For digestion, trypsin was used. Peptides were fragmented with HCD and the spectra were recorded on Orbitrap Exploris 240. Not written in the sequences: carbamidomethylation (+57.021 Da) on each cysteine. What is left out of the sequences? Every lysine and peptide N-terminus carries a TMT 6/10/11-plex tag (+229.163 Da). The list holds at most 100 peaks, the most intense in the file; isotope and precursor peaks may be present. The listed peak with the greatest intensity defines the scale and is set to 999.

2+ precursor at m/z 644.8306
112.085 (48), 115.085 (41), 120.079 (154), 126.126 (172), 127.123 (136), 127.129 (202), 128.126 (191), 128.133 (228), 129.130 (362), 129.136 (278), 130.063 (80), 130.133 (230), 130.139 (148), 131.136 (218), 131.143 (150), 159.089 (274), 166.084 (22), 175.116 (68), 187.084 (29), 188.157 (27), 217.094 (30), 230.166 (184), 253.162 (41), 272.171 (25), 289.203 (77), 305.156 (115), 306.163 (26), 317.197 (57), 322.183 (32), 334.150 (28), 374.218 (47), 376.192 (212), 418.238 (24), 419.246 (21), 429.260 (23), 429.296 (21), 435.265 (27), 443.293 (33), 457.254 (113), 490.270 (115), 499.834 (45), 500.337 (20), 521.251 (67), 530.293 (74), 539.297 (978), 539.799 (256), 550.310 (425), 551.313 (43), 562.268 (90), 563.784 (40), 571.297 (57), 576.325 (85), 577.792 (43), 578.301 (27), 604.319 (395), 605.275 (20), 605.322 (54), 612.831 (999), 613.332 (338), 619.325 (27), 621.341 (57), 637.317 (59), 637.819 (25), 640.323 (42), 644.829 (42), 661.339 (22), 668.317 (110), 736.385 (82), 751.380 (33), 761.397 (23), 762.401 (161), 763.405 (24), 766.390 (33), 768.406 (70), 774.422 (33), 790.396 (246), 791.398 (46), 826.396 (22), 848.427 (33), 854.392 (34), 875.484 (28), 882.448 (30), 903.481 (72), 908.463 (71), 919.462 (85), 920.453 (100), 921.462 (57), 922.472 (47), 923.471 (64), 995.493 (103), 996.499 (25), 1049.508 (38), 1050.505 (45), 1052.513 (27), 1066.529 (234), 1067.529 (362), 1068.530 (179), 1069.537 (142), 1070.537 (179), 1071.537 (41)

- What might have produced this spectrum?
  SGM[Oxidation]FWLRF
Conf.: very high

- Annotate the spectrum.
  y1+	166.084
y2+	322.183
y3+	435.265
y4+	621.341
y5+	768.406
b1+	317.197
b2+	374.218
b3+	521.251
b4+	668.317
b5+	854.392
y2-NH3+	305.156
y3-NH3+	418.238
y4-NH3+	604.319
y5-NH3+	751.380
y5-NH3++	376.192
y7-CH4SO+	908.463
b3-CH4SO+	457.254
b5-CH4SO+	790.396
b6-CH4SO+	903.481
a1+	289.203
a4+	640.323
a5+	826.396
parent-CH4SO++	612.831
parent++	644.829
immonium R-NH3	112.085
immonium F	120.079
immonium W	159.089
tag ion	230.166
reporter	126.126
reporter	127.123
reporter	127.129
reporter	128.126
reporter	128.133
reporter	129.130
reporter	129.136
reporter	130.133
reporter	130.139
reporter	131.136
reporter	131.143
y4-NH3+ 13C	605.322
parent-CH4SO++ 13C	613.332
b5-CH4SO+ 13C	791.398

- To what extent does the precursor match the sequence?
  Calculated m/z: 644.8391; error: -13.2 ppm.

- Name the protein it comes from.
  Cytochrome b-c1 complex subunit 1, mitochondrial (Uqcrc1, Q9CZ13), residues 473 to 480.

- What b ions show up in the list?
  b1, b2, b3, b4 and b5.

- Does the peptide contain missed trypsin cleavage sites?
  The number of missed sites is 1: after R7.